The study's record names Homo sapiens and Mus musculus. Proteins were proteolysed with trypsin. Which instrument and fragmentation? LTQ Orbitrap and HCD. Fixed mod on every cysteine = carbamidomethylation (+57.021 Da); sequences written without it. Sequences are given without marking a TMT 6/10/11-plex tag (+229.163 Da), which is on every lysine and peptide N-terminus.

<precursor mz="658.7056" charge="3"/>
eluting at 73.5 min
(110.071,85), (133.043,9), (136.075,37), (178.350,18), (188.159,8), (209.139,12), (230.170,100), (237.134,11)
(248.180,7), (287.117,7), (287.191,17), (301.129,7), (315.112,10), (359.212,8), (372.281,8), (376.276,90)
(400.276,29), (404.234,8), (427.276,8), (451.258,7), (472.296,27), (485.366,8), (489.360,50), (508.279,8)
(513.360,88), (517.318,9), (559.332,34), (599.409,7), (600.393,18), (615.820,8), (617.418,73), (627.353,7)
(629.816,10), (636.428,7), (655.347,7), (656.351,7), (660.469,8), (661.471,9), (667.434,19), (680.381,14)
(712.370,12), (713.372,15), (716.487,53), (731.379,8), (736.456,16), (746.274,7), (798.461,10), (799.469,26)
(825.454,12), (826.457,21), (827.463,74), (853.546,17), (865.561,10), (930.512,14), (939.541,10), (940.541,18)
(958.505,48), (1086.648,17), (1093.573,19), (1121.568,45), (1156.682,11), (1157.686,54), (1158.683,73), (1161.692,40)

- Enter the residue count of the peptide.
  Its length is 13 residues.

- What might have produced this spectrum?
  GLLPGCMYHVQLK
Match probability: 99%

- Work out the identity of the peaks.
  * 376.276 = y1+
* 489.360 = y2+
* 617.418 = y3+
* 716.487 = y4+
* 853.546 = y5+
* 427.276 = y5++
* 731.379 = y10++
* 287.191 = b1+
* 400.276 = b2+
* 513.360 = b3+
* 667.434 = b5+
* 827.463 = b6+
* 958.505 = b7+
* 1121.568 = b8+
* 629.816 = b9++
* 599.409 = y3-H2O+
* 600.393 = y3-NH3+
* 372.281 = a2+
* 485.366 = a3+
* 799.469 = a6+
* 930.512 = a7+
* 1093.573 = a8+
* 209.139 = int. HV-CO
* 237.134 = int. HV
* 301.129 = int. YH
* 315.112 = int. PGC
* 746.274 = int. PGCMYH
* 110.071 = immonium H
* 133.043 = immonium C(cam)
* 136.075 = immonium Y
* 230.170 = whole tag

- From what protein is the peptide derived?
  BOS complex subunit NOMO1 (Nomo1, Q6GQT9, Mus musculus), residues 999 to 1011.

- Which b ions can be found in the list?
  b1, b2, b3, b5, b6, b7, b8 and b9.